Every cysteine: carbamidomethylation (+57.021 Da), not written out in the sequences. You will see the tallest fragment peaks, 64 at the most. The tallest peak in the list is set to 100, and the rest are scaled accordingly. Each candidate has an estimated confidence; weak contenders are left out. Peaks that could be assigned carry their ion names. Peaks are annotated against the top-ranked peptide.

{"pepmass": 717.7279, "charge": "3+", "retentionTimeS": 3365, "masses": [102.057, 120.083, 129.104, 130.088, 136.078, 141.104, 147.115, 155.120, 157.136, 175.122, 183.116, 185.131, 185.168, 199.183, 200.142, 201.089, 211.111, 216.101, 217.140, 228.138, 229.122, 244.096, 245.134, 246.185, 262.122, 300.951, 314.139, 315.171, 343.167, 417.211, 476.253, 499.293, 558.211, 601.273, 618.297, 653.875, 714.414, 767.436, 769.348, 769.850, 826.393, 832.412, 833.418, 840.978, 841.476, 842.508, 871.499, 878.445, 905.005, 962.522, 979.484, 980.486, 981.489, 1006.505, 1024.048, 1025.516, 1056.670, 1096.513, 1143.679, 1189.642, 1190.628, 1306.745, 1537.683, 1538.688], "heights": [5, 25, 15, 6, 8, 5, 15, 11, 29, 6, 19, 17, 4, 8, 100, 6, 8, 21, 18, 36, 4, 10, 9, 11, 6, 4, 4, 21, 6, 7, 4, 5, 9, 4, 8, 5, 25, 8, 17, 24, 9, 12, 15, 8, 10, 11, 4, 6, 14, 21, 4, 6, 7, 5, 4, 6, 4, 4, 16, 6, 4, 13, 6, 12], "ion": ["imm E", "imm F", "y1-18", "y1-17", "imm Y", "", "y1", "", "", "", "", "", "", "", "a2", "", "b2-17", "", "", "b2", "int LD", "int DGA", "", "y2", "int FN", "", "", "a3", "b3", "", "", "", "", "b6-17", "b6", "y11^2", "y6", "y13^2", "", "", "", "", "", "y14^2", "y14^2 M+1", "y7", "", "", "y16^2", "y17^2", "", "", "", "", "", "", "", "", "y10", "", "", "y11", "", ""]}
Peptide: NLDGAFNLYSTIKPEEIVK
Match probability: 0.99
Theoretical neutral mass: 2150.1259 Da
Precursor mass error: +16.7 ppm
Matched intensity: 55%
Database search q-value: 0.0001

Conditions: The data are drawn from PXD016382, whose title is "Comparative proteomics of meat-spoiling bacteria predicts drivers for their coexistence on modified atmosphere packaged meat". Recorded for this sample: material: bacterial cells; medium: meat simulation medium; time: exponential growth phase. Digestion protease: trypsin. Which instrument and fragmentation? Q Exactive HF-X and HCD.